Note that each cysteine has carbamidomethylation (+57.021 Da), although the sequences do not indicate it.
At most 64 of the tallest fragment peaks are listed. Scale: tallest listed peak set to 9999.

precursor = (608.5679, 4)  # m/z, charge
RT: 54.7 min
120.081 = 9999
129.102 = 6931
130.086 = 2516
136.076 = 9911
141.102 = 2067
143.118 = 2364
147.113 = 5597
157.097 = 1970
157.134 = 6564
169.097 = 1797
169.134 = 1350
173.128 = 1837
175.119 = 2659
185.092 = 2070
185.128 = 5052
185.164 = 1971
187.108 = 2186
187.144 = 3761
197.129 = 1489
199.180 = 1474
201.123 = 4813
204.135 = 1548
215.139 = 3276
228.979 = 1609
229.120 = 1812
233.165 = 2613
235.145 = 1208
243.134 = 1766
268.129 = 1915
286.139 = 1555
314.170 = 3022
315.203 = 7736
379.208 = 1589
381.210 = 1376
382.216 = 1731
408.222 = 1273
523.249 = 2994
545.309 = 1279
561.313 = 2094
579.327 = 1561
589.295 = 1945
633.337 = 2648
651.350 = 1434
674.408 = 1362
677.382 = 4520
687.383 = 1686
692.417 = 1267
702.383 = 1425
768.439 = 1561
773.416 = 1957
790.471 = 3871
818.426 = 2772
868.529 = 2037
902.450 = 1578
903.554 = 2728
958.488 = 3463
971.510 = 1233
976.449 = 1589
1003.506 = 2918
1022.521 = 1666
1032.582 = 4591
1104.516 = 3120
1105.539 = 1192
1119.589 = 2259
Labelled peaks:
Imm-F: 120.081
y1-H2O: 129.102
y1: 147.113
y5: 523.249
b18-H2O++: 1003.506
y1-NH3: 130.086
y2-NH3: 187.108
b5-H2O: 561.313
y9: 1022.521
b3: 379.208
b5: 579.327
y2: 204.135
y6: 651.350
b6-H2O: 674.408
y4: 408.222
b6: 692.417
b20-H2O++: 1105.539
Top hit: LQHVTIPASDFTVEEIKN[+0.9840]GFGK, probability 90%
Precursor mass error: -0.2 ppm; Share of listed intensity explained: 27%; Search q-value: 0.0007; Precursor neutral mass: 2430.242 Da; Order not shown by the fragments: L1-H3, V4-T5, P7-V13, E14-I16, G19-F20

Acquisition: Sample details: organism: Metallosphaera javensis; material: whole cells; treatment: none (host monoculture). The proteins were cleaved with trypsin. Acquired on Orbitrap Exploris 480 with HCD.